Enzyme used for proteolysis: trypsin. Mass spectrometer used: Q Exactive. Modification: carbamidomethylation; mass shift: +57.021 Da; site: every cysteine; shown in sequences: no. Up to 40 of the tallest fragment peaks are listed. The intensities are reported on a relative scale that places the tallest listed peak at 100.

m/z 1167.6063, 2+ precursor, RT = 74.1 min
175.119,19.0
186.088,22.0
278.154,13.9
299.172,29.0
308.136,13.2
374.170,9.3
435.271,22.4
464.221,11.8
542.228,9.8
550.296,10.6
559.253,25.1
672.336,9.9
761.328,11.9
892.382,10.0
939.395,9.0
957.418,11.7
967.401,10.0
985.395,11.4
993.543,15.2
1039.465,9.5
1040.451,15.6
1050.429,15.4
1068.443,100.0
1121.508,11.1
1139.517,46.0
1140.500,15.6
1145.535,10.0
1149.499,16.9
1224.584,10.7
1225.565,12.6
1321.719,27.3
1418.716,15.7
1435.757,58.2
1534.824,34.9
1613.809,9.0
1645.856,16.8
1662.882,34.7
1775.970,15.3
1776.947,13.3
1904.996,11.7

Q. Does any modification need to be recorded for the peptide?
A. No, none to report.

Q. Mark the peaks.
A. 175.119 y1, 186.088 b2, 299.172 b3, 435.271 y3, 542.228 b5-NH3, 550.296 y4, 559.253 b5, 672.336 b6, 993.543 y8, 1321.719 y12, 1418.716 y13-NH3, 1435.757 y13, 1534.824 y14, 1645.856 y15-NH3, 1662.882 y15, 1775.970 y16, 1904.996 y17

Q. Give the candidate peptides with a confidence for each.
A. ANIMEIQVNGGTISEKVDFIR
Confidence: 0.99

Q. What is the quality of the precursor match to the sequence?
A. Expected m/z 1167.6097; deviation -2.9 ppm.

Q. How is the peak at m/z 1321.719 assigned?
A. The annotation at m/z 1321.719 is y12, which stands for the last 12 residues (GGTISEKVDFIR), charge 1+.

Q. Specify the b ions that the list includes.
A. b2, b3, b5 and b6.